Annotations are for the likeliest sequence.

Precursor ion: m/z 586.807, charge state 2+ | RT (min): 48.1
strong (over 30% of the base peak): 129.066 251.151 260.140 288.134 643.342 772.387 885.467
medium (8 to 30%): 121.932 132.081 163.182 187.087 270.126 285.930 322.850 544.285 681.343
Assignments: 544.285 y6, 643.342 y7, 772.387 y8, 885.467 y9, 288.134 b2, 270.126 b2-H2O, 260.140 a2
First choice: TWIEVSGSSAK[Label:13C(6)15N(2)] (0.90)
Modifications: a heavy SILAC label on K11; Elemental formula: C45[13C]6H81N11[15N]2O18; Bond coverage: 4 of 10; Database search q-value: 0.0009; Stretches of unproven order: T1-W2, S6-K11

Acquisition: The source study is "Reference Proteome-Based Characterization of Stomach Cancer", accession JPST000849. This one is from Homo sapiens. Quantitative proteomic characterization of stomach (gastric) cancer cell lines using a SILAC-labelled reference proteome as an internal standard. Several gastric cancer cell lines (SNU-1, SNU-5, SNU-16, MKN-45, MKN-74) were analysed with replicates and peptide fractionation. Sample details: strain: MKN-74; material: cells; health: stomach cancer; fraction: fraction 7. Digestion was done with trypsin. Recorded with HCD fragmentation (instrument: Q Exactive).